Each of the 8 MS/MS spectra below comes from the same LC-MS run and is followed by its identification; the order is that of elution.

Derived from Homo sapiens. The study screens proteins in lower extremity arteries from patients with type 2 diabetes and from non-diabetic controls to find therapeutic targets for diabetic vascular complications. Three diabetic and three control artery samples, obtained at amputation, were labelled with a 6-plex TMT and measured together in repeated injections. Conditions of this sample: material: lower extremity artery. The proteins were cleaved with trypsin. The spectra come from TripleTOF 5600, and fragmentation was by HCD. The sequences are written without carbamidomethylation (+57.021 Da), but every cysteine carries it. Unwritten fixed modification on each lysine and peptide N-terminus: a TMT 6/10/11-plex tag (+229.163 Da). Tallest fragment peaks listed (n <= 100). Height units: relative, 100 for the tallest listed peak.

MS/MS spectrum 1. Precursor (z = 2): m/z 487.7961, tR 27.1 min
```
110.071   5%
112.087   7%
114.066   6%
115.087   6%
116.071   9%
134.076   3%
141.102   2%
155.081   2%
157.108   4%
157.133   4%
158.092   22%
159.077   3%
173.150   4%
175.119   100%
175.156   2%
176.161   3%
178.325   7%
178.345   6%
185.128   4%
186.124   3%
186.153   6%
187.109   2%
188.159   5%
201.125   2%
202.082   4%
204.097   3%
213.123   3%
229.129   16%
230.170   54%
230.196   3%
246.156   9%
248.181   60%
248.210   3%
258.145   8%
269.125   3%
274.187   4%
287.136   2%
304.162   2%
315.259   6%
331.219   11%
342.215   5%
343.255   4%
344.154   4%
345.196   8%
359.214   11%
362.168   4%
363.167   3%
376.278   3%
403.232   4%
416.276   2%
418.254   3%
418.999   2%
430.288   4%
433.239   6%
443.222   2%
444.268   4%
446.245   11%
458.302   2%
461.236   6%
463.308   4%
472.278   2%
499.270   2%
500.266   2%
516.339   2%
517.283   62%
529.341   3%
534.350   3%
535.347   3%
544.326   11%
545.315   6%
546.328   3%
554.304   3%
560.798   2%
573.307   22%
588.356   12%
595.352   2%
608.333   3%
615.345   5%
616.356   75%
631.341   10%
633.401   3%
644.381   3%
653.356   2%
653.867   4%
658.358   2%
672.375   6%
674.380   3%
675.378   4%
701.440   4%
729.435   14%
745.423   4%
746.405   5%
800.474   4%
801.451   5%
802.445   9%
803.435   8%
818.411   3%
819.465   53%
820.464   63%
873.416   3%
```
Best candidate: ESAVIAR (0.98)
Modified residues: only the fixed ones
Calculated monoisotopic mass: 973.5759 Da
Error: +1.8 ppm
Residues whose order the peaks leave open: none
Ions assigned:
112.087	imm(R-NH3)
157.108	y(1)-H2O
158.092	y(1)-NH3
175.119	y(1)
229.129	y(2)-NH3
230.170	cleaved tag
246.156	y(2)
258.145	int SAV
331.219	a(1)
342.215	y(3)-NH3
359.214	b(1)
418.254	a(2)
446.245	b(2)
499.270	b(3)-H2O
517.283	b(3)
529.341	y(5)
588.356	a(4)
616.356	b(4)
701.440	a(5)
729.435	b(5)
800.474	b(6)

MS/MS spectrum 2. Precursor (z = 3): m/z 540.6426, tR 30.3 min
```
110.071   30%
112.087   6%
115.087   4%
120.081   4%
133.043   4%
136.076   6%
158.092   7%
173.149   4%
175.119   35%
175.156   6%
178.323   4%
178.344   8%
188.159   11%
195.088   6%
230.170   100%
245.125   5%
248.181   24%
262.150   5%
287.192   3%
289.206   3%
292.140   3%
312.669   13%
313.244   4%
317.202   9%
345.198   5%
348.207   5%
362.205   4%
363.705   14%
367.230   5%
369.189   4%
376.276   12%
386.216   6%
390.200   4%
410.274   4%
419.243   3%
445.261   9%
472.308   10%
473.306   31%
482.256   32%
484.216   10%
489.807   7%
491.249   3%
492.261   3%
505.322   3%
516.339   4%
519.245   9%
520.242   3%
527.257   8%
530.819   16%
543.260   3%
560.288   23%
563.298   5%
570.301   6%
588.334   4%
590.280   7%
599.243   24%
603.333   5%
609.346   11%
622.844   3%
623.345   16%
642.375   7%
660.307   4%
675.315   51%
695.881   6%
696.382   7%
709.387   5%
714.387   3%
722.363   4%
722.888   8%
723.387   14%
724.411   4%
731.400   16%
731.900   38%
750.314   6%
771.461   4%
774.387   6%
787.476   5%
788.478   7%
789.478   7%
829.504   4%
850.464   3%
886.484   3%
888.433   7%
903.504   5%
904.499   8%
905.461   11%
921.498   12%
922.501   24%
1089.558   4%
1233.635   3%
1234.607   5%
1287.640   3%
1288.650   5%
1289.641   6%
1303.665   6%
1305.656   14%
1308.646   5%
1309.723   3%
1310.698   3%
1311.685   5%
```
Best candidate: SQDDVNKISR (0.99)
Modified residues: only the fixed ones
Calculated monoisotopic mass: 1618.9044 Da
Error: +1.0 ppm
Residues whose order the peaks leave open: none
Ions assigned:
112.087	imm(R-NH3)
158.092	y(1)-NH3
175.119	y(1)
230.170	cleaved tag
245.125	y(2)-NH3
262.150	y(2)
289.206	a(1)
317.202	b(1)
445.261	b(2)
473.306	y(6)^2+
530.819	y(7)^2+
543.260	b(3)-NH3
560.288	b(3)
588.334	y(8)^2+
623.345	b(7)^2+
675.315	b(4)
774.387	b(5)
829.504	y(5)-NH3
888.433	b(6)

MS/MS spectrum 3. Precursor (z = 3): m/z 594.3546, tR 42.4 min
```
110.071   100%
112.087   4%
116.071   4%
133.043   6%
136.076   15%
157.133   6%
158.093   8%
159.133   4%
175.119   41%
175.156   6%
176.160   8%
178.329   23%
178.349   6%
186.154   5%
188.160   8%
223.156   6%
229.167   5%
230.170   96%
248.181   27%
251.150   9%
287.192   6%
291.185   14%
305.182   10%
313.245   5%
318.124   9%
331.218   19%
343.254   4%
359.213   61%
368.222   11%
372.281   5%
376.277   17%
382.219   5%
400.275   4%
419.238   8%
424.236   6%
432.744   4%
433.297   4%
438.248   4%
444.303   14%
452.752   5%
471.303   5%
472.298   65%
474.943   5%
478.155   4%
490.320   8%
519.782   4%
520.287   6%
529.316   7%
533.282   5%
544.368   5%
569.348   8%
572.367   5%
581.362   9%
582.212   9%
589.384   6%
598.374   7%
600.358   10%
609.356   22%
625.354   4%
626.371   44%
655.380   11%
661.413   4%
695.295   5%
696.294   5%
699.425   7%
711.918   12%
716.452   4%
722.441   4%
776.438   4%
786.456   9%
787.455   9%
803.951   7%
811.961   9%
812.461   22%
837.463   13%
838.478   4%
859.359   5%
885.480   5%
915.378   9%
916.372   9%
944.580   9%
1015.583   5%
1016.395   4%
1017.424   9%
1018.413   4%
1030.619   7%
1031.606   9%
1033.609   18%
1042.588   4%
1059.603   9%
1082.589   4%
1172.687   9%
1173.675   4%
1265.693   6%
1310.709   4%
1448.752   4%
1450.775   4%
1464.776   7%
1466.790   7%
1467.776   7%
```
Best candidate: ELHLDNNKLAR (0.99)
Modified residues: only the fixed ones
Calculated monoisotopic mass: 1780.0361 Da
Error: +3.3 ppm
Residues whose order the peaks leave open: L9-A10
Ions assigned:
110.071	imm(H)
112.087	imm(R-NH3)
158.093	y(1)-NH3
175.119	y(1)
230.170	cleaved tag
305.182	b(3)^2+
331.218	a(1)
359.213	b(1)
419.238	b(5)^2+
444.303	a(2)
472.298	b(2)
533.282	b(7)^2+
581.362	a(3)
609.356	b(3)
655.380	y(9)^2+
711.918	b(8)^2+
722.441	b(4)
837.463	b(5)
944.580	y(6)
1042.588	y(7)-NH3
1059.603	y(7)
1172.687	y(8)
Probable co-eluting peptide: GIEAVGGK (2+), giving y(1) 376.277, b(2) 400.275, y(2) 433.297, y(3) 490.320, b(3) 529.316, y(4) 589.384, b(4) 600.358, b(5) 699.425

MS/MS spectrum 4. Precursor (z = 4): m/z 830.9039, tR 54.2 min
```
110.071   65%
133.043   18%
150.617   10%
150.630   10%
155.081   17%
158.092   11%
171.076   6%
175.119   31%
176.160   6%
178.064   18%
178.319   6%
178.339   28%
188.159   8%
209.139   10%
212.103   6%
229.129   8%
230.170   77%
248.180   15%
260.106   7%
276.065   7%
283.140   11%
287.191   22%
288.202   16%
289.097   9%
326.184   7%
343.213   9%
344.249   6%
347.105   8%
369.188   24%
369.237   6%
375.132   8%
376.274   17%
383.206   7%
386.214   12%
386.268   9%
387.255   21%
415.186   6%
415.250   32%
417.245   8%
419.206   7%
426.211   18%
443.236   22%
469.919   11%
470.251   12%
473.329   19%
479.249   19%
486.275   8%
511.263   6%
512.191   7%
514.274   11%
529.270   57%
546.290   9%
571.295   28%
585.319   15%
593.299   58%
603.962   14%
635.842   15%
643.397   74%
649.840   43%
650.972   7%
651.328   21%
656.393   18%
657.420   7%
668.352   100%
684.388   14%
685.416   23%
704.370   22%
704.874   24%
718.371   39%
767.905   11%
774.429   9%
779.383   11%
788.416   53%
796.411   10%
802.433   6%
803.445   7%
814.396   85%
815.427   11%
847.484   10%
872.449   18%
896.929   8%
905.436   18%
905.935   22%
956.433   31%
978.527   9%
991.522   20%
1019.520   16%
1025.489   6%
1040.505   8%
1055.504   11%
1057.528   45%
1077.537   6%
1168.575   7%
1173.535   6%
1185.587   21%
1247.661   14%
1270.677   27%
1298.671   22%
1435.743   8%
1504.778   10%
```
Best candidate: RLGEPCDQLHVCDASQGLVCQPGAGPGGR (0.99)
Modified residues: only the fixed ones
Calculated monoisotopic mass: 3319.5811 Da
Error: +1.6 ppm
Residues whose order the peaks leave open: L2-E4, P5-D7, C12-D13, A14-G17, P26-G28
Ions assigned:
110.071	imm(H)
133.043	imm(C(cam))
155.081	int PG
158.092	y(1)-NH3
175.119	y(1)
212.103	int GPG
230.170	cleaved tag
260.106	int VC
276.065	int CD
283.140	int QPG
289.097	int CQ
343.213	b(4)^2+
369.188	y(4)-NH3
375.132	int VCD
386.214	y(4)
386.268	b(1)
426.211	y(5)-NH3
443.236	y(5)
479.249	b(10)^3+
512.191	int HVCD
514.274	y(6)
529.270	b(7)^2+
571.295	y(7)
593.299	b(8)^2+
603.962	b(13)^3+
649.840	b(9)^2+
651.328	y(8)-NH3
657.420	a(4)
668.352	y(8)
685.416	b(4)
718.371	b(10)^2+
767.905	b(11)^2+
779.383	y(9)-NH3
796.411	y(9)
896.929	b(13)-NH3^2+
905.436	b(13)^2+
905.935	b(13)^2+ isotope
956.433	y(10)
1040.505	b(7)-NH3
1055.504	y(11)
1057.528	b(7)
1168.575	y(12)
1185.587	b(8)
1270.677	a(9)
1298.671	b(9)
1435.743	b(10)

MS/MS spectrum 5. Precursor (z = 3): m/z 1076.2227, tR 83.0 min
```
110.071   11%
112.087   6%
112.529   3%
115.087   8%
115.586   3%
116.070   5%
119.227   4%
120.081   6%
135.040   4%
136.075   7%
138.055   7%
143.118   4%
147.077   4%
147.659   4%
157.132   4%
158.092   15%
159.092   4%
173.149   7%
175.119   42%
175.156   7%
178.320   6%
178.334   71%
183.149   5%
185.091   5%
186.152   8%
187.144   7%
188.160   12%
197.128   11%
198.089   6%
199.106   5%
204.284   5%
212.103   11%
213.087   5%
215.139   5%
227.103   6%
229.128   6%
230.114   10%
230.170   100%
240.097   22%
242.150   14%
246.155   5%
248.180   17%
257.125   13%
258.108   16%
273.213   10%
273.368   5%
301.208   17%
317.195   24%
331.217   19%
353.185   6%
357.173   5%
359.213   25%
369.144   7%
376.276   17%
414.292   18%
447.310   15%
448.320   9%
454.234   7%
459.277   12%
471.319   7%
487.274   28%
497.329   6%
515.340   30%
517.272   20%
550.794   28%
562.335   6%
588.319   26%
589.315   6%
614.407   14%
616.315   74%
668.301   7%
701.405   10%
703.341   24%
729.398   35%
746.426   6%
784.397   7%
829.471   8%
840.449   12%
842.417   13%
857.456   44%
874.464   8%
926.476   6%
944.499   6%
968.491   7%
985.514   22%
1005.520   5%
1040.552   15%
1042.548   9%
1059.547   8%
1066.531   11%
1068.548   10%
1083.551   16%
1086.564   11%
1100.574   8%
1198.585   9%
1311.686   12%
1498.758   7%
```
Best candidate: EQELQQTLQQEQSVLDQLRGEAEAAR (0.99)
Modified residues: only the fixed ones
Calculated monoisotopic mass: 3225.6429 Da
Error: +1.1 ppm
Residues whose order the peaks leave open: L8-D16, Q17-R19, G20-E21, A22-E23
Ions assigned:
112.087	imm(R-NH3)
158.092	y(1)-NH3
175.119	y(1)
187.144	int TL-CO
197.128	int TL-H2O
212.103	int QT-H2O
215.139	int TL
229.128	y(2)-NH3
230.114	int QT
230.170	cleaved tag
240.097	int QE-H2O
242.150	int LQ
246.155	y(2)
257.125	int QQ
258.108	int QE
317.195	y(3)
331.217	a(1)
359.213	b(1)
459.277	a(2)
487.274	b(2)
517.272	y(5)
550.794	y(10)^2+
588.319	a(3)
616.315	b(3)
701.405	a(4)
703.341	y(7)
729.398	b(4)
842.417	y(8)-NH3
857.456	b(5)
968.491	b(6)-NH3
985.514	b(6)
1068.548	b(7)-H2O
1083.551	y(10)-NH3
1086.564	b(7)
1100.574	y(10)
1198.585	y(11)-NH3

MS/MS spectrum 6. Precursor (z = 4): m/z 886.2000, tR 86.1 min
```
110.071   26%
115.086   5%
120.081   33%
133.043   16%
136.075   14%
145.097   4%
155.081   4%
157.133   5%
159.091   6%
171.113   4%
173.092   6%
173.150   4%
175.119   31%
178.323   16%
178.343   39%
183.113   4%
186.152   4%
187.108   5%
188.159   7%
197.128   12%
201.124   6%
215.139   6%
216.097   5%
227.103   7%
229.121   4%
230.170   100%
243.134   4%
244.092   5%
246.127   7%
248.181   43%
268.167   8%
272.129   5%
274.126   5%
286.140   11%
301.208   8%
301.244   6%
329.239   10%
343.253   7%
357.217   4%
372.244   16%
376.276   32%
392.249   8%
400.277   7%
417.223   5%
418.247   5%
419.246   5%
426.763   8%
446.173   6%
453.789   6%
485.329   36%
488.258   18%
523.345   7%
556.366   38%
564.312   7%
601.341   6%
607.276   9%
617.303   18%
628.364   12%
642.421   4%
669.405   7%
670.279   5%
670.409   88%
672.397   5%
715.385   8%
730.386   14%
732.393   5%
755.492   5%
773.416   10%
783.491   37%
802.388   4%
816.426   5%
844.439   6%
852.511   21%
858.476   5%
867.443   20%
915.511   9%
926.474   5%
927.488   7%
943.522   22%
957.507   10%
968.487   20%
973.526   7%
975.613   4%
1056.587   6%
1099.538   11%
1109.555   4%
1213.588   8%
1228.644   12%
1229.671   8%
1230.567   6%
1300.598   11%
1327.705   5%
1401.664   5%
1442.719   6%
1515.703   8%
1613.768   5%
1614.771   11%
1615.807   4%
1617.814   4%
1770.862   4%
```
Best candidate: AALANLCIGDVITAIDGENTSNMTHLEAQNR (0.99)
Modified residues: only the fixed ones
Calculated monoisotopic mass: 3540.7504 Da
Error: +5.8 ppm
Residues whose order the peaks leave open: G9-D10, I12-E18, Q29-N30
Ions assigned:
110.071	imm(H)
133.043	imm(C(cam))
175.119	y(1)
230.170	cleaved tag
286.140	int IGD
301.208	b(1)
372.244	b(2)
417.223	y(3)
446.173	int CIGD
485.329	b(3)
488.258	y(4)
556.366	b(4)
617.303	y(5)
670.409	b(5)
730.386	y(6)
783.491	b(6)
867.443	y(7)
943.522	b(7)
968.487	y(8)
1056.587	b(8)
1099.538	y(9)
1213.588	y(10)
1228.644	b(10)
1300.598	y(11)
1327.705	b(11)
1401.664	y(12)
1515.703	y(13)

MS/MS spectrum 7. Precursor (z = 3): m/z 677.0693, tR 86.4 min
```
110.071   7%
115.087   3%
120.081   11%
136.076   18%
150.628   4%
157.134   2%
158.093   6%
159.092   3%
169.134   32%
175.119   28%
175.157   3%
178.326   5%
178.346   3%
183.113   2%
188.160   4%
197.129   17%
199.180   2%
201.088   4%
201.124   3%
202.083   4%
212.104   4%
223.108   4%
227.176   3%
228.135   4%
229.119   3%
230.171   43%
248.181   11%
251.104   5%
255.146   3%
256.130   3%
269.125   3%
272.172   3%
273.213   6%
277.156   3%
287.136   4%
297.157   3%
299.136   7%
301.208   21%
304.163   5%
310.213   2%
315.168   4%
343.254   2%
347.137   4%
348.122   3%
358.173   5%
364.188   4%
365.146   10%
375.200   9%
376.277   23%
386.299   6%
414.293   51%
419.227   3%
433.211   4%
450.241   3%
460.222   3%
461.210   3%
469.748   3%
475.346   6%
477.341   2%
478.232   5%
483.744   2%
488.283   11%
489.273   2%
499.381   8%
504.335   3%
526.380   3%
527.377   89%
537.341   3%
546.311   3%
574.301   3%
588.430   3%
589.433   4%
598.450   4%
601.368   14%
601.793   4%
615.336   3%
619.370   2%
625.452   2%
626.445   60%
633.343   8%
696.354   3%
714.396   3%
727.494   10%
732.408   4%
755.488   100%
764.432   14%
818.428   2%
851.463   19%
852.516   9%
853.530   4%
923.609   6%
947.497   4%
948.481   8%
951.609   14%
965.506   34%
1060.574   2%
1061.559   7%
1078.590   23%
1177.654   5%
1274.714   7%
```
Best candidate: ALLVEPVINSYLLAER (0.99)
Modified residues: only the fixed ones
Calculated monoisotopic mass: 2028.1822 Da
Error: +1.9 ppm
Residues whose order the peaks leave open: none
Ions assigned:
136.076	imm(Y)
158.093	y(1)-NH3
169.134	int PV-CO
175.119	y(1)
197.129	int PV
199.180	int LL-CO
201.088	int AE
201.124	int VE-CO
202.083	int NS
223.108	int SY-CO
227.176	int LL
228.135	int IN
229.119	int VE
230.171	cleaved tag
251.104	int SY
273.213	a(1)
277.156	int YL
287.136	y(2)-NH3
297.157	int INS-H2O
301.208	b(1)
304.163	y(2)
310.213	int PVI
315.168	int INS
347.137	int NSY-H2O
358.173	y(3)-NH3
364.188	int SYL
365.146	int NSY
375.200	y(3)
386.299	a(2)
414.293	b(2)
478.232	int INSY
488.283	y(4)
499.381	a(3)
527.377	b(3)
598.450	a(4)
601.368	y(5)
626.445	b(4)
727.494	a(5)
755.488	b(5)
764.432	y(6)
851.463	y(7)
923.609	a(7)
947.497	y(8)-H2O
948.481	y(8)-NH3
951.609	b(7)
965.506	y(8)
1060.574	y(9)-H2O
1061.559	y(9)-NH3
1078.590	y(9)
1177.654	y(10)
1274.714	y(11)

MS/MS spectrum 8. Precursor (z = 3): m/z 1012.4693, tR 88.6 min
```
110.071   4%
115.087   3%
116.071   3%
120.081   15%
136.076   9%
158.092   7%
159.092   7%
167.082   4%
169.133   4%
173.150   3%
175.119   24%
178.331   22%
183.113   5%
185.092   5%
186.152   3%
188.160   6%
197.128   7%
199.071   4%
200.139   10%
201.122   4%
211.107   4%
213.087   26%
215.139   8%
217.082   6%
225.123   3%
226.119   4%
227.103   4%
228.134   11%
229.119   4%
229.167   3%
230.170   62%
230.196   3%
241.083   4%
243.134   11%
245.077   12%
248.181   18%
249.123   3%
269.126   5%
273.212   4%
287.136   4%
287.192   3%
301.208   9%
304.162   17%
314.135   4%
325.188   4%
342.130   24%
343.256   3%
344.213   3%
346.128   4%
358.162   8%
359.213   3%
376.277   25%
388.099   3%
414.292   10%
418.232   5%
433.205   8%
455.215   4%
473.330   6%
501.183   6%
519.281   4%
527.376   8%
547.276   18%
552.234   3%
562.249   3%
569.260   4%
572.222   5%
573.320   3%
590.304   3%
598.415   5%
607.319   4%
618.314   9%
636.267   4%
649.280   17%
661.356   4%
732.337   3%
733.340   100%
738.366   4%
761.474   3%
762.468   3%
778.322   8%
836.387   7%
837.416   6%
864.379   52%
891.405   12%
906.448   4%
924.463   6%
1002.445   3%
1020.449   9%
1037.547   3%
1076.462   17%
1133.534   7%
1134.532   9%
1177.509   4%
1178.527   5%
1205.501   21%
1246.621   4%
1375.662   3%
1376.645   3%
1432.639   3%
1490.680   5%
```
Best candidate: GMEADMPDEINIDELLELESEEER (0.99)
Modified residues: only the fixed ones
Calculated monoisotopic mass: 3034.3838 Da
Error: +0.8 ppm
Residues whose order the peaks leave open: P7-D8, I10-N11
Ions assigned:
158.092	y(1)-NH3
175.119	y(1)
185.092	int PD-CO
199.071	int ES-H2O
200.139	int IN-CO
201.122	int ID-CO
213.087	int PD
215.139	int EI-CO
217.082	int ES
225.123	int EI-H2O
228.134	int IN
229.119	int ID
230.170	cleaved tag
243.134	int EI
245.077	int DE
287.136	y(2)-NH3
287.192	b(1)
304.162	y(2)
342.130	int PDE
346.128	int ESE
358.162	int DEI
418.232	b(2)
433.205	y(3)
455.215	int PDEI
519.281	a(3)
547.276	b(3)
562.249	y(4)
569.260	int PDEIN
618.314	b(4)
649.280	y(5)
733.340	b(5)
778.322	y(6)
836.387	a(6)
864.379	b(6)
891.405	y(7)
1002.445	y(8)-H2O
1020.449	y(8)
1076.462	b(8)
1133.534	y(9)
1134.532	y(9) isotope
1177.509	a(9)
1205.501	b(9)
1246.621	y(10)
1375.662	y(11)
1432.639	b(11)
1490.680	y(12)